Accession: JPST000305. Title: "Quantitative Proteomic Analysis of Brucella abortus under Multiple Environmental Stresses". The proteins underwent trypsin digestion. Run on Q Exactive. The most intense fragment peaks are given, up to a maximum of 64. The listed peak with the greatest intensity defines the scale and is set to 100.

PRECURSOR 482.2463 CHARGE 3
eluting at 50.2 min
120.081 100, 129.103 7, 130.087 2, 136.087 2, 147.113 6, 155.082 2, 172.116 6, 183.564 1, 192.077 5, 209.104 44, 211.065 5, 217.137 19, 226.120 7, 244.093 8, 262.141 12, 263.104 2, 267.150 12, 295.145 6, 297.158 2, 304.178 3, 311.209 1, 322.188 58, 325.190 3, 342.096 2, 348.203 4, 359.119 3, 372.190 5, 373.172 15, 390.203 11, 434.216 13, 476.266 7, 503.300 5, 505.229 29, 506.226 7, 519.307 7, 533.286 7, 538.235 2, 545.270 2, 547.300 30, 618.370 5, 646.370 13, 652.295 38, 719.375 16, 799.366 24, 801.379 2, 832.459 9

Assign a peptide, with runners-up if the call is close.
{"AHIPGAVFFDQDK": 0.99}

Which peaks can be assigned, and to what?
- 120.08: F immonium
- 322.19: b3
- 209.10: b2
- 652.30: y5
- 547.30: b6
- 505.23: y4
- 799.37: y6
- 373.17: y3-NH3
- 646.37: b7
- 267.15: internal FF-CO
- 262.14: y2
- 390.20: y3
- 244.09: internal DQ
- 476.27: b5
- 519.31: a6
- 226.12: internal PGA
- 129.10: y1-H2O
- 147.11: y1
- 295.15: internal FF
- 372.19: y3-H2O
- 618.37: a7
- 348.20: internal HIP
- 304.18: b3-H2O
- 325.19: internal PGAV
- 359.12: internal DQD
- 130.09: y1-NH3
- 263.10: internal FD
- 155.08: internal PG
- 538.24: internal FFDQ

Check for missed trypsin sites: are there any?
Zero missed sites.